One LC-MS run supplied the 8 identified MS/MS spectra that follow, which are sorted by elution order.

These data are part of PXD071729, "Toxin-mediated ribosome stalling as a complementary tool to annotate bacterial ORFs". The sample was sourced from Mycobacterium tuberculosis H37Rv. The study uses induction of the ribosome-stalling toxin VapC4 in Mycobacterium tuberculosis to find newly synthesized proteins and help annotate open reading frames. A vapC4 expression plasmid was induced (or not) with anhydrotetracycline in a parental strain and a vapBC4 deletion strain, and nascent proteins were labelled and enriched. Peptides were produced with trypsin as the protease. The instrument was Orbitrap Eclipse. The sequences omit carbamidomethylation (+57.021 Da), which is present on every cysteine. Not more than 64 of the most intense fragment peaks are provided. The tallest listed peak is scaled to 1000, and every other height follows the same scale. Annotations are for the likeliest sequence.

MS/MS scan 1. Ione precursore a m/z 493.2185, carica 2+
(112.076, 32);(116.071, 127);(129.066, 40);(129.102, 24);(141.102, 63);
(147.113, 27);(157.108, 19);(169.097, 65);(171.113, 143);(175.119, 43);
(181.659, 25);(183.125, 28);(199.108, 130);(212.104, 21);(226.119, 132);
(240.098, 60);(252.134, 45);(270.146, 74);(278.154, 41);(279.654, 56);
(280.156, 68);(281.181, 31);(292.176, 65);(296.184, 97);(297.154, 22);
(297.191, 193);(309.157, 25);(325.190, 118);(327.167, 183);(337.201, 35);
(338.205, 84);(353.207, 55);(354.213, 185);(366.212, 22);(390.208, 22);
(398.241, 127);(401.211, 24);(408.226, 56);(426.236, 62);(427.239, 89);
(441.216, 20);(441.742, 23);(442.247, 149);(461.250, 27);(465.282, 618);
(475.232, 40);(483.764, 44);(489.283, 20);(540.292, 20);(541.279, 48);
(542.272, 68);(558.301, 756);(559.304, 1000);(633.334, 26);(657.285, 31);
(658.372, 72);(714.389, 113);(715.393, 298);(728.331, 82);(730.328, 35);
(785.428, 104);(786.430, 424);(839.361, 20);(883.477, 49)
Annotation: 147.113 -> y_1 +K | 278.154 -> y_2 +M | 441.216 -> y_3 +Y | 542.272 -> y_4 +T | 657.285 -> y_5 +D | 728.331 -> y_6 +A | 129.102 -> y_1-H2O | 839.361 -> y_7-NH3 | 240.098 -> b_2-H2O
Proposed sequence: EQADTYMK
Probability: 90%
Likely also present: TPAGVPAGASR [z=2] - 175.119 -> y_1 | 199.108 -> b_2 | 270.146 -> b_3 | 327.167 -> b_4 | 390.208 -> y_4 | 426.236 -> b_5 | 461.250 -> y_5 | 558.301 -> y_6 | 714.389 -> y_8 | 785.428 -> y_9

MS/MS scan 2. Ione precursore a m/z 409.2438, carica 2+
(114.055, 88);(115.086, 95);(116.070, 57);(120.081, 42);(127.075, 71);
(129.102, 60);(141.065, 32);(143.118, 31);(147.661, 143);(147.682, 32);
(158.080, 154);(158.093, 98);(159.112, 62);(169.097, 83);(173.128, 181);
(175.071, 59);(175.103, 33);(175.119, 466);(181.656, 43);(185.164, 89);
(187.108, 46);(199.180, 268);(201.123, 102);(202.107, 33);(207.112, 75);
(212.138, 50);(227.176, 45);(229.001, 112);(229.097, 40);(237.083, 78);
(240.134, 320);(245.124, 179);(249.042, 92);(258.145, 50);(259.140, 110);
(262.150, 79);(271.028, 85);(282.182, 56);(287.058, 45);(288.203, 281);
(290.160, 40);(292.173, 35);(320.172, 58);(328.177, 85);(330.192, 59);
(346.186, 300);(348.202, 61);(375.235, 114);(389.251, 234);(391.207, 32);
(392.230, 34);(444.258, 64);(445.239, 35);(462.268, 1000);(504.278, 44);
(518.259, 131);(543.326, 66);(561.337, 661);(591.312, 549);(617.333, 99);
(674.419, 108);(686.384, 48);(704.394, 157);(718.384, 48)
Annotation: 175.119 -> y_1 +R | 389.251 -> y_3 +IT | 504.278 -> y_4 +D | 591.312 -> y_5 +S | 704.394 -> y_6 +L | 227.176 -> b_2 +LL | 158.093 -> y_1-NH3 | 259.140 -> y_2-NH3 | 686.384 -> y_6-H2O | 199.180 -> a_2
Proposed sequence: LLSDITR
Probability: 99%

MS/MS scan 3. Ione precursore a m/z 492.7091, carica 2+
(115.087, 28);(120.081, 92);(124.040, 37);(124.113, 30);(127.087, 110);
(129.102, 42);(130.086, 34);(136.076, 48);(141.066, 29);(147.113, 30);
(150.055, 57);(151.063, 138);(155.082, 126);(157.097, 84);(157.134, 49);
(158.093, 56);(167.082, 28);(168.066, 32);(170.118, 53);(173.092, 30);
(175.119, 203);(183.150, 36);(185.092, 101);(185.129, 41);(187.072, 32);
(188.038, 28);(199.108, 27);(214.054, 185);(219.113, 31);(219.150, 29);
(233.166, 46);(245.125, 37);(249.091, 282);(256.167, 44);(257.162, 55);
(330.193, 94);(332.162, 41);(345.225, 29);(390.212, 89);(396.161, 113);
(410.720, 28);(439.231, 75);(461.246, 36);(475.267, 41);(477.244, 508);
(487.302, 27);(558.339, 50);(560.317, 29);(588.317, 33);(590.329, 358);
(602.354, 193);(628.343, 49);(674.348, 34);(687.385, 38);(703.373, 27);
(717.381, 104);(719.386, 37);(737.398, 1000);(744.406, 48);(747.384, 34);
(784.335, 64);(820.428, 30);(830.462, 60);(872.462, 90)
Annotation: 175.119 -> y_1 +R | 784.335 -> y_6 | 158.093 -> y_1-NH3 | 173.092 -> a_2 | 120.081 -> F immonium
Proposed sequence: AESFDEMR
Probability: 90%
Likely also present: TM[+15.9949]FISGASR [z=2] - 249.091 -> b_2 | 390.212 -> y_4 | 396.161 -> b_3 | 477.244 -> y_5 | 590.329 -> y_6 | 737.398 -> y_7

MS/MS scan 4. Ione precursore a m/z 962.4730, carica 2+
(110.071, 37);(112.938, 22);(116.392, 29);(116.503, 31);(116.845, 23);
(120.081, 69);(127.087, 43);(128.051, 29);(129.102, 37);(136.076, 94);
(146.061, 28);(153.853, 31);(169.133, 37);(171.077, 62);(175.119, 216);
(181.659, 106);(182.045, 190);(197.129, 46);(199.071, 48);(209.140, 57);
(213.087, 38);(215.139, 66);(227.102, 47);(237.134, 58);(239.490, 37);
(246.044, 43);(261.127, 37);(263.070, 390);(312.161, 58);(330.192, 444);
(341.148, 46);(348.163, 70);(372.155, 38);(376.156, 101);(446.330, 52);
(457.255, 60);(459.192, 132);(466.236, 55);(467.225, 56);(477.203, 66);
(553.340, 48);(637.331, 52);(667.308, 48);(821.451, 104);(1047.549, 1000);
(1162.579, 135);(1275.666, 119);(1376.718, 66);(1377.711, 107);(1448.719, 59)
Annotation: 175.119 -> y_1 +R | 467.225 -> y_3 +YE | 637.331 -> y_5 +GL | 821.451 -> y_7 +LA | 1047.549 -> y_9 +PE | 1162.579 -> y_10 +D | 1275.666 -> y_11 +L | 1376.718 -> y_12 +T | 263.070 -> b_2 +DM[+15.9949] | 376.156 -> b_3 +L | 477.203 -> b_4 +T | 199.071 -> b_2-CH4SO | 459.192 -> b_4-H2O | 348.163 -> a_3 | 197.129 -> internal-LT-H2O | 213.087 -> internal-DP | 215.139 -> internal-LT | 227.102 -> internal-PE | 261.127 -> internal-M[+15.9949]L | 136.076 -> Y immonium | 1377.711 -> y_12 M+1
Proposed sequence: DM[+15.9949]LTATLDPELAGLYER
Probability: 99%

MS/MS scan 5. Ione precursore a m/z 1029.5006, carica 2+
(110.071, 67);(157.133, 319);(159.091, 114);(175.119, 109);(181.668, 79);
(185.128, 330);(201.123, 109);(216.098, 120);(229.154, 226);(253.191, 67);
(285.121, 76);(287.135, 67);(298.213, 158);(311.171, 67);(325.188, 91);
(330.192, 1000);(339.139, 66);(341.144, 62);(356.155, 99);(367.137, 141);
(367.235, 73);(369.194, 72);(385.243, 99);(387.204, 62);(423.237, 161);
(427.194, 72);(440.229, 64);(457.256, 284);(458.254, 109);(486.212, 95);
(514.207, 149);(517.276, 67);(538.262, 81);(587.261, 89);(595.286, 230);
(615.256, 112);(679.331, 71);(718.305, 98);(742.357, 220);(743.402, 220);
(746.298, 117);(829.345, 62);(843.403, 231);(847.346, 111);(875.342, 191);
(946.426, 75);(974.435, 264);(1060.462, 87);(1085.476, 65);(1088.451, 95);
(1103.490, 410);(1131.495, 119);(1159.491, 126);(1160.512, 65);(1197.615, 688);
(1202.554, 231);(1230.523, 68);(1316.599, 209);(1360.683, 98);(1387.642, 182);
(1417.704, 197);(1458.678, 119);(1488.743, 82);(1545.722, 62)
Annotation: 229.154 -> y_2 +PI | 423.237 -> y_4 +GH | 538.262 -> y_5 +D | 595.286 -> y_6 +G | 742.357 -> y_7 +F | 843.403 -> y_8 +T | 974.435 -> y_9 +M | 1103.490 -> y_10 +E | 1202.554 -> y_11 +V | 1316.599 -> y_12 +N | 1387.642 -> y_13 +A | 1458.678 -> y_14 +A | 1545.722 -> y_15 +S | 185.128 -> b_2 +AL | 298.213 -> b_3 +L | 385.243 -> b_4 +S | 1085.476 -> y_10-H2O | 367.235 -> b_4-H2O | 1197.615 -> b_12-H2O | 157.133 -> a_2 | 216.098 -> internal-SQ | 287.135 -> internal-QSA | 367.137 -> internal-GDGH | 110.071 -> H immonium
Proposed sequence: ALLSQSAANVEMTFGDGHPI
Probability: 99%
Likely also present: LSWLAAGYPEEVPGVTVDR [z=2] - 175.119 -> y_1 | 201.123 -> b_2 | 387.204 -> b_3 | 1360.683 -> y_12 | 1417.704 -> y_13 | 1488.743 -> y_14

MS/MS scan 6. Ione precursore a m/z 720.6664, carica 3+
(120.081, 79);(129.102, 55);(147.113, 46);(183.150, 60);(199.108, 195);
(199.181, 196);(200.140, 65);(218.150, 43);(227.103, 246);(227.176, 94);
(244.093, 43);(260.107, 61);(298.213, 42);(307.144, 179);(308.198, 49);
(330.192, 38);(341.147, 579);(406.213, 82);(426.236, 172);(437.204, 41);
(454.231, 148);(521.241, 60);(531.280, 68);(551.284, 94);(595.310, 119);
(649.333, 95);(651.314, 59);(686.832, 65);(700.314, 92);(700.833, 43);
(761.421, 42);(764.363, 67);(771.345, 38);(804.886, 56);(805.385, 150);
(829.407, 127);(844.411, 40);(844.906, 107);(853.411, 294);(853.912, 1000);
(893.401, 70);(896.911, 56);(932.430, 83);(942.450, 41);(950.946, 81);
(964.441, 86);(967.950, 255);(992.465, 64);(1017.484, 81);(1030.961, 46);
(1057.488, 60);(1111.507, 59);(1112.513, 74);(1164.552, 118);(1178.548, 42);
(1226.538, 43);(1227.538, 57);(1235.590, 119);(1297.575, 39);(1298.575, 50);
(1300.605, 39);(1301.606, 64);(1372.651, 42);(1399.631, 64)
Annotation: 147.113 -> y_1 +K | 218.150 -> y_2 +A | 531.280 -> y_5 +PTD | 992.465 -> y_9 | 1178.548 -> y_10 +W | 829.407 -> y_14 2+ | 950.946 -> y_16 2+ +NE | 1030.961 -> y_17 2+ +C | 260.107 -> b_2 +VC | 129.102 -> y_1-H2O | 200.140 -> y_2-H2O | 1399.631 -> y_12-NH3 | 700.314 -> y_12-NH3 2+ | 964.441 -> b_8-H2O | 1297.575 -> b_10-H2O | 1298.575 -> b_10-NH3 | 120.081 -> F immonium
Proposed sequence: VCNEQLTHWFEANPTDAK
Probability: 90%
Likely also present: LLAAGEAYHAFSTPEEVEAR [z=3] - 227.176 -> b_2 | 298.213 -> b_3 | 1017.484 -> y_9 | 1164.552 -> y_10 | 1235.590 -> y_11 | 1372.651 -> y_12

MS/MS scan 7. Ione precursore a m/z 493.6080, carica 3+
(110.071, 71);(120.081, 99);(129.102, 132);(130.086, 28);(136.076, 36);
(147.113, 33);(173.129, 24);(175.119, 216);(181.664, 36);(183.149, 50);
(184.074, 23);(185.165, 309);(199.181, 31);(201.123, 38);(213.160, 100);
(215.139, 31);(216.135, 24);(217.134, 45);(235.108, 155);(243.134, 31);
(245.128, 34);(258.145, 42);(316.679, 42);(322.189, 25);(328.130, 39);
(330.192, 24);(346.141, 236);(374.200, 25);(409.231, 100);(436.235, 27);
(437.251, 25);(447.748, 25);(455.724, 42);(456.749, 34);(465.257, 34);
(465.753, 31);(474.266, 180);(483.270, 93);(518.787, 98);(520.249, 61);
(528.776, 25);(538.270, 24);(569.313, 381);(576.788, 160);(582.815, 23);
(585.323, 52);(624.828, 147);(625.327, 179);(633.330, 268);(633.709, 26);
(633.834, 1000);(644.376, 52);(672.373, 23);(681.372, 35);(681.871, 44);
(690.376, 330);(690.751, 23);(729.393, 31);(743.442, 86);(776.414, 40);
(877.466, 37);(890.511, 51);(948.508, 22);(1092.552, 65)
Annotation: 175.119 -> y_1 +R | 409.231 -> y_3 +PH | 538.270 -> y_4 +E | 447.748 -> y_7 2+ +SLR | 483.270 -> y_8 2+ +A | 518.787 -> y_9 2+ +A | 569.313 -> y_10 2+ +T | 633.834 -> y_11 2+ +E | 690.376 -> y_12 2+ +L | 213.160 -> b_2 +VL | 585.323 -> b_6 | 877.466 -> y_7-NH3 | 948.508 -> y_8-NH3 | 474.266 -> y_8-H2O 2+ | 624.828 -> y_11-H2O 2+ | 625.327 -> y_11-NH3 2+ | 681.372 -> y_12-H2O 2+ | 681.871 -> y_12-NH3 2+ | 185.165 -> a_2 | 173.129 -> internal-SL-CO | 201.123 -> internal-SL | 215.139 -> internal-LE-CO | 243.134 -> internal-LE | 110.071 -> H immonium
Proposed sequence: VLETAASLREPHR
Probability: 99%

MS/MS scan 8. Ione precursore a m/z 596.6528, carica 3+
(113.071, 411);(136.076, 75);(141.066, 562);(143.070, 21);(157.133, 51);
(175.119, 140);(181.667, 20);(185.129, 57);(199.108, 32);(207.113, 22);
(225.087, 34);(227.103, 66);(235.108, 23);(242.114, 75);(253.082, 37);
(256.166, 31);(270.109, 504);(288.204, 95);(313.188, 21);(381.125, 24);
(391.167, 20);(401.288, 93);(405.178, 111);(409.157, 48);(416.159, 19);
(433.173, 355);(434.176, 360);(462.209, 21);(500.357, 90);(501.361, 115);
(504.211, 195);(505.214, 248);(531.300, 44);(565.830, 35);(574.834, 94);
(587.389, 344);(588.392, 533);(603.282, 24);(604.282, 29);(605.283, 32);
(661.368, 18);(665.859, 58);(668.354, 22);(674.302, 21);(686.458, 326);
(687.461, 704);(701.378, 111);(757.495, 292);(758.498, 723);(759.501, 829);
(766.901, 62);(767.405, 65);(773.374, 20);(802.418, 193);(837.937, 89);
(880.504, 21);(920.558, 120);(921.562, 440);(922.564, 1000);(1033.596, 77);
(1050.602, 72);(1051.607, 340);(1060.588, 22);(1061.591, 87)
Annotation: 175.119 -> y_1 +R | 661.368 -> y_6 | 665.859 -> y_12 2+ | 701.378 -> y_13 2+ +A | 766.901 -> y_14 2+ +M | 802.418 -> y_15 2+ +A | 837.937 -> y_16 2+ +A | 185.129 -> b_2 +LA | 256.166 -> b_3 +A | 157.133 -> a_2 | 767.405 -> y_14 2+ M+1
Proposed sequence: LAAMAAVRDEVNTLSAR
Probability: 90%